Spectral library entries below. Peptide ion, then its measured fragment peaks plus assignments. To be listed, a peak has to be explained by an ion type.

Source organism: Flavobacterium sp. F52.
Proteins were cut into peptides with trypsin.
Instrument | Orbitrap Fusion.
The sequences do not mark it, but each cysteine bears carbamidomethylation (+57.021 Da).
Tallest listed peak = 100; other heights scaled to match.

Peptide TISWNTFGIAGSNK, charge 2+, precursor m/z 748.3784
mz:244.130, ab:16, ann:y2-NH3
mz:274.118, ab:20, ann:internal SW
mz:302.172, ab:17, ann:b3
mz:405.205, ab:34, ann:y4
mz:476.245, ab:85, ann:y5
mz:584.282, ab:18, ann:b5-H2O
mz:588.797, ab:17, ann:y11-H2O²⁺
mz:589.283, ab:20, ann:y11-NH3²⁺
mz:589.330, ab:29, ann:y6
mz:597.804, ab:15, ann:y11²⁺
mz:602.292, ab:16, ann:b5
mz:632.306, ab:46, ann:y12-H2O²⁺
mz:641.311, ab:14, ann:y12²⁺
mz:646.349, ab:78, ann:y7
mz:703.347, ab:20, ann:b6
mz:739.369, ab:50, ann:parent-H2O²⁺
mz:739.862, ab:38, ann:parent-NH3²⁺
mz:793.417, ab:74, ann:y8
mz:894.465, ab:79, ann:y9
mz:991.488, ab:39, ann:y10-NH3
mz:1008.509, ab:100, ann:y10
mz:1194.576, ab:20, ann:y11
mz:1281.623, ab:55, ann:y12
Confidence: confident

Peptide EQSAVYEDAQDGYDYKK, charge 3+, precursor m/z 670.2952
mz:240.101, ab:10, ann:b2-H2O
mz:265.118, ab:8, ann:internal YE-CO
mz:293.113, ab:6, ann:internal YE
mz:327.131, ab:12, ann:b3-H2O
mz:398.166, ab:23, ann:b4-H2O
mz:416.174, ab:4, ann:b4
mz:438.271, ab:7, ann:y3
mz:479.176, ab:8, ann:internal YEDA
mz:497.235, ab:12, ann:b5-H2O
mz:498.215, ab:5, ann:b5-NH3
mz:601.766, ab:11, ann:y10²⁺
mz:657.290, ab:5, ann:y11-H2O²⁺
mz:664.628, ab:8, ann:parent-NH3³⁺
mz:666.288, ab:22, ann:y11²⁺
mz:739.314, ab:6, ann:y12-NH3²⁺
mz:747.818, ab:100, ann:y12²⁺
mz:773.380, ab:24, ann:y6
mz:788.843, ab:4, ann:y13-NH3²⁺
mz:797.355, ab:34, ann:y13²⁺
mz:797.853, ab:45, ann:y13²⁺+i
mz:832.874, ab:14, ann:y14²⁺
mz:867.380, ab:6, ann:y15-H2O²⁺
mz:876.390, ab:42, ann:y15²⁺
mz:888.407, ab:17, ann:y7
mz:999.436, ab:4, ann:y8-NH3
mz:1016.462, ab:6, ann:y8
mz:1017.468, ab:6, ann:y8+i
Confidence: confident

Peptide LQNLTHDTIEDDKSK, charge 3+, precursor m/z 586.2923
mz:242.149, ab:9, ann:b2
mz:329.180, ab:4, ann:internal NLT
mz:356.190, ab:5, ann:b3
mz:362.238, ab:4, ann:y3
mz:453.223, ab:8, ann:b8-H2O²⁺
mz:580.291, ab:15, ann:parent-H2O³⁺
mz:580.623, ab:22, ann:parent-NH3³⁺
mz:592.292, ab:6, ann:y5
mz:594.281, ab:22, ann:y10²⁺
mz:635.799, ab:5, ann:y11-H2O²⁺
mz:644.803, ab:26, ann:y11²⁺
mz:701.351, ab:11, ann:y12²⁺
mz:721.336, ab:15, ann:y6
mz:749.357, ab:11, ann:y13-H2O²⁺
mz:758.364, ab:100, ann:y13²⁺
mz:796.879, ab:5, ann:b14-H2O²⁺
mz:813.389, ab:18, ann:y14-H2O²⁺
mz:813.885, ab:53, ann:y14-NH3²⁺
mz:822.394, ab:43, ann:y14²⁺
mz:834.421, ab:14, ann:y7
mz:935.472, ab:11, ann:y8
mz:1050.489, ab:8, ann:y9
Confidence: confident

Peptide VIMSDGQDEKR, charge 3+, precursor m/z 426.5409
mz:366.684, ab:7, ann:y6²⁺
mz:420.534, ab:5, ann:parent-H2O³⁺
mz:424.196, ab:7, ann:y7²⁺
mz:432.256, ab:19, ann:y3
mz:458.708, ab:7, ann:y8-H2O²⁺
mz:467.713, ab:45, ann:y8²⁺
mz:524.229, ab:6, ann:y9-H2O²⁺
mz:533.234, ab:100, ann:y9²⁺
mz:589.775, ab:22, ann:y10²⁺
mz:658.319, ab:5, ann:y5-NH3
mz:675.337, ab:11, ann:y5
mz:732.361, ab:44, ann:y6
mz:847.382, ab:24, ann:y7
mz:917.396, ab:7, ann:y8-NH3
mz:934.419, ab:32, ann:y8
Confidence: confident

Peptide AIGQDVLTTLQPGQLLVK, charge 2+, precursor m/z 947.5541
mz:299.172, ab:3, ann:internal IGQ
mz:359.265, ab:5, ann:y3
mz:370.212, ab:5, ann:b4
mz:467.221, ab:4, ann:b5-H2O
mz:472.348, ab:5, ann:y4
mz:485.235, ab:6, ann:b5
mz:509.306, ab:4, ann:internal PGQLL
mz:566.290, ab:3, ann:b6-H2O
mz:567.275, ab:5, ann:b6-NH3
mz:584.300, ab:25, ann:b6
mz:657.427, ab:3, ann:y6
mz:679.374, ab:3, ann:b7-H2O
mz:697.385, ab:19, ann:b7
mz:754.434, ab:4, ann:y14-NH3²⁺
mz:754.478, ab:100, ann:y7
mz:780.428, ab:5, ann:b8-H2O
mz:798.432, ab:11, ann:b8
mz:826.975, ab:2, ann:y15²⁺
mz:865.515, ab:9, ann:y8-NH3
mz:881.476, ab:5, ann:b9-H2O
mz:882.539, ab:23, ann:y8
mz:899.485, ab:7, ann:b9
mz:938.543, ab:8, ann:parent-H2O²⁺
mz:939.049, ab:11, ann:parent-H2O²⁺+i
mz:994.557, ab:4, ann:b10-H2O
mz:995.623, ab:7, ann:y9
mz:996.632, ab:7, ann:y9+i
mz:1012.558, ab:3, ann:b10
mz:1096.671, ab:10, ann:y10
mz:1122.619, ab:3, ann:b11-H2O
mz:1140.618, ab:9, ann:b11
mz:1197.716, ab:9, ann:y11
mz:1310.805, ab:6, ann:y12
Confidence: probable
Other contenders: ALGQDVLTTLQPGQLLVK - unlikely